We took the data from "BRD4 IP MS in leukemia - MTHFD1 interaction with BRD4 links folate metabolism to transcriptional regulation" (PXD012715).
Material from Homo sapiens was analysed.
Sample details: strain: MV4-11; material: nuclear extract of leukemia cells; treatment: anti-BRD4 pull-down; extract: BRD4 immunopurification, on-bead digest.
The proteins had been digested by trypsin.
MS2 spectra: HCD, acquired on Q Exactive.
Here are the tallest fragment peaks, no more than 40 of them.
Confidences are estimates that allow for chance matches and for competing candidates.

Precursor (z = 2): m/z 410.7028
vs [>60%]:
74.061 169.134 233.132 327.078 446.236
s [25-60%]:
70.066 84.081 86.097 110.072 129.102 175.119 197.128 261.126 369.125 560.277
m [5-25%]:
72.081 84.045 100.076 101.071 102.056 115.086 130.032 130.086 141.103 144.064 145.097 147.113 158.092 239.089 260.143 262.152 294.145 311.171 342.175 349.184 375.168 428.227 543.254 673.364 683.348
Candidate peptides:
* M[+15.9949]LNPSSR, 99%
Modified residues: oxidation on M1 | Molecular formula: C32H57N11O12S | Calculated monoisotopic mass: 819.3909 Da | Error: +0.2 ppm | Intensity explained: 51% | Bonds covered: 6 of 6 | Residues the ladder does not order: none
Marked peaks: 70.066 [imm P]; 86.097 [imm L/I]; 158.092 [y1-NH3+]; 175.119 [y1+]; 197.128 [b2-CH4SO+]; 233.132 [a2+]; 261.126 [b2+]; 262.152 [y2+]; 311.171 [b3-CH4SO+]; 349.184 [y3+]; 375.168 [b3+]; 428.227 [y4-H2O+]; 446.236 [y4+]; 543.254 [y5-NH3+]; 560.277 [y5+]; 673.364 [y6+]